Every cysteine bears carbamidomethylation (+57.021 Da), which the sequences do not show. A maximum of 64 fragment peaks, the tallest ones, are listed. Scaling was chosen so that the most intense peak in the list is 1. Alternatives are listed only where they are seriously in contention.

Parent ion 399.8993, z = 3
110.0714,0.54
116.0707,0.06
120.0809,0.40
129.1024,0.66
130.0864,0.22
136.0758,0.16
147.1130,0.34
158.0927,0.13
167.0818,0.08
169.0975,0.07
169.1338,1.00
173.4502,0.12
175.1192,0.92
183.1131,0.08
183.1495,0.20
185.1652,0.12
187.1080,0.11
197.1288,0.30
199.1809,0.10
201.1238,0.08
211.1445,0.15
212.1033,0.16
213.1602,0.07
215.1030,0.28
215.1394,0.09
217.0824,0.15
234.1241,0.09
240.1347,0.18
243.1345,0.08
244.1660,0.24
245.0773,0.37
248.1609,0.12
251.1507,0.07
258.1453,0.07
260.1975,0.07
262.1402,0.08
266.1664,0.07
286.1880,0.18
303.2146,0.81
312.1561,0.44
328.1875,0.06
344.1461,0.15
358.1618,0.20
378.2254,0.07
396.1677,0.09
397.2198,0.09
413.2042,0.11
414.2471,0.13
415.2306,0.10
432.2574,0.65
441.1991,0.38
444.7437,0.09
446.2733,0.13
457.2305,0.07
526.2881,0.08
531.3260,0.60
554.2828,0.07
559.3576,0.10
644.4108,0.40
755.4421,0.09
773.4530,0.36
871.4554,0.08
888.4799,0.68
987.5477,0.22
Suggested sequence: LPVDELVEKR [tentative, 50%] or IPVDELVEKR [tentative, 50%]
Peak annotations for the leading candidate: 158.09 [y1-NH3], 169.13 [internal PV-CO], 175.12 [y1], 183.15 [a2], 185.17 [internal LV-CO], 187.11 [internal VD-CO], 197.13 [internal PV], 211.14 [b2], 213.16 [internal LV], 215.10 [internal VD], 215.14 [internal EL-CO], 217.08 [internal DE-CO], 240.13 [internal EK-H2O], 243.13 [internal EL], 245.08 [internal DE], 258.15 [internal EK], 266.17 [y4²⁺], 286.19 [y2-NH3], 303.21 [y2], 312.16 [internal PVD], 344.15 [internal VDE], 358.16 [internal DEL], 378.23 [y6-H2O²⁺], 414.25 [y3-H2O], 415.23 [y3-NH3], 432.26 [y3], 441.20 [internal PVDE], 444.74 [y7²⁺], 457.23 [internal VDEL], 526.29 [a5], 531.33 [y4], 554.28 [b5], 644.41 [y5], 755.44 [y6-H2O], 773.45 [y6], 871.46 [y7-NH3], 888.48 [y7], 987.55 [y8]

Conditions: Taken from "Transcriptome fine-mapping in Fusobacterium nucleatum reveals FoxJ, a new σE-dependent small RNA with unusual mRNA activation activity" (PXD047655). Sample species: Fusobacterium nucleatum subsp. nucleatum ATCC 23726. Conditions of this sample: strain: ATCC 23726; material: cells; genome: NZ_CP028109.1. Digestion was done with trypsin. Instrument: Orbitrap Fusion (fragmentation by HCD).